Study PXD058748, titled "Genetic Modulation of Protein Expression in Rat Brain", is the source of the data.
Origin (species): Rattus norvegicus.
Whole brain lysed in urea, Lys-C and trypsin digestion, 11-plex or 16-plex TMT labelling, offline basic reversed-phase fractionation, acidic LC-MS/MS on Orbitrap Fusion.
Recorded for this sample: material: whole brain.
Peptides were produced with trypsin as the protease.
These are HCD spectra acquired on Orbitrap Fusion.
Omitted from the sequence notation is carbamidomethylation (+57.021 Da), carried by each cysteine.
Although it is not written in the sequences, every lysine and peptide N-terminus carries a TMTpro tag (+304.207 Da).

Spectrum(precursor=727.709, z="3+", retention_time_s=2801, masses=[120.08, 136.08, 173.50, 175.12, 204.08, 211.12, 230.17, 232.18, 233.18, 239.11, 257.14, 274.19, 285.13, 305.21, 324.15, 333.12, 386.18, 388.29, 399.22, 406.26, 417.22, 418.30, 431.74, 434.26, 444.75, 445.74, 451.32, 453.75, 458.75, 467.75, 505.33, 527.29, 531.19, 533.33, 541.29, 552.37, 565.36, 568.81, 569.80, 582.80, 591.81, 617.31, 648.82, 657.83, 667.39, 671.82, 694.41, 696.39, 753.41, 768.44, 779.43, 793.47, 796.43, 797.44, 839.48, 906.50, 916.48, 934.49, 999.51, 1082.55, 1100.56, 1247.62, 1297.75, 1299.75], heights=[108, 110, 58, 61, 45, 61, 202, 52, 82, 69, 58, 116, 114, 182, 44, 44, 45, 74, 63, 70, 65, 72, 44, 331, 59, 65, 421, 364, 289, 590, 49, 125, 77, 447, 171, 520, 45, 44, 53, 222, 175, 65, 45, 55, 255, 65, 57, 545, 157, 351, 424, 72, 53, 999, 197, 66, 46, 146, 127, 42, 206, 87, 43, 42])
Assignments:
  451.32 y1
  552.37 y2
  667.39 y3
  768.44 y4
  839.48 y5
  999.51 y6
  1100.56 y7
  1247.62 y8
  434.26 b1
  533.33 b2
  696.39 b3
  797.44 b4
  934.49 b5
  467.75 b5^2
  541.29 b6^2
  591.81 b7^2
  671.82 b8^2
  1082.55 y7-18
  779.43 b4-18
  916.48 b5-18
  458.75 b5-18^2
  582.80 b7-18^2
  406.26 a1
  505.33 a2
  906.50 a5
  211.12 TH-28 internal
  239.11 TH internal
  257.14 HF-28 internal
  285.13 HF internal
  333.12 TCA internal
  386.18 THF internal
  120.08 F immonium
  136.08 Y immonium
  305.21 tag ion
Rank 1: EVYTHFTCATDTK
Est. probability: 0.99
Matched intensity: 76%
Cleavages seen: 12 of 12
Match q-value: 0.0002
From protein: Guanine nucleotide-binding protein G(i) subunit alpha-3 (Gnai3, P08753)
Protein's organism: Rattus norvegicus
Observed mass: 2180.105 Da
Residues the ladder does not order: none